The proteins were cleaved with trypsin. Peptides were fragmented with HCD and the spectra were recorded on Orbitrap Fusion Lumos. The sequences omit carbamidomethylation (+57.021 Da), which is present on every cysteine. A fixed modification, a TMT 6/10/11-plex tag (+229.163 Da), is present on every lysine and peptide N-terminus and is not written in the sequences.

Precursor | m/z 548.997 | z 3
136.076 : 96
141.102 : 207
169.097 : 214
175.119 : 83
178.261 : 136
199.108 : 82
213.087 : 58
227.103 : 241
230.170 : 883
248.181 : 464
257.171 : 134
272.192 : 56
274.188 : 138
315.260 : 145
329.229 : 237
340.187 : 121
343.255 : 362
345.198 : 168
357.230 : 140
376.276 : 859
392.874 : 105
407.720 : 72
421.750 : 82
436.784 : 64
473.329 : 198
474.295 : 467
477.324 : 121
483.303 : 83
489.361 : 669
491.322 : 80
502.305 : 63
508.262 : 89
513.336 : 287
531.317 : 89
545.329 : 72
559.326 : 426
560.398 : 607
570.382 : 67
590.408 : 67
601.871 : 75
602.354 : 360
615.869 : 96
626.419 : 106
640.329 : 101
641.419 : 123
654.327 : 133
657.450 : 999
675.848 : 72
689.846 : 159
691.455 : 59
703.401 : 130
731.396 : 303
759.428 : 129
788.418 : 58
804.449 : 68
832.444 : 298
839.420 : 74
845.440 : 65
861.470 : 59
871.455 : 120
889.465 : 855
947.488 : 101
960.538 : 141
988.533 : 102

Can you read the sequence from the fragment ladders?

The neutral mass calculated from the precursor m/z 548.997 and charge 3+ is 1643.969 Da.

y series (read from the C-terminus; start 19.018, water plus a proton):
y1 376.276: +357.258 = K(+229.16)
y2 489.361: +113.085 = L/I
y3 560.398: +71.037 = A
y4 657.450: +97.052 = P
MH+ minus the last y ion: 987.53 = a gap, left open

Reading from the N-terminal end, the b series starts at a proton (1.007):
b1 343.255: +342.248 = L/I with the terminal +229.16
b2 474.295: +131.040 = M
b3 602.354: +128.059 = Q
b4 731.396: +129.042 = E
b5 832.444: +101.048 = T
b6 889.465: +57.021 = G
b7 988.533: +99.068 = V

The matching sequence is IMQETGVPALK, which has a calculated mass of 1643.969 Da. Caveat: nothing in these steps tells L from I.

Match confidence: near certain
Matched peaks: PA-CO internal at 141.102, PA internal at 169.097, intact tag at 230.170, y3-NH3++ at 272.192, a1 at 315.260, y4++ at 329.229, b1 at 343.255, y1 at 376.276, b2 at 474.295, y2 at 489.361, y3 at 560.398, b3 at 602.354, y4 at 657.450, a4 at 703.401, b4 at 731.396, a5 at 804.449, b5 at 832.444, a6 at 861.470, b6-H2O at 871.455, b6 at 889.465, a7 at 960.538, b7 at 988.533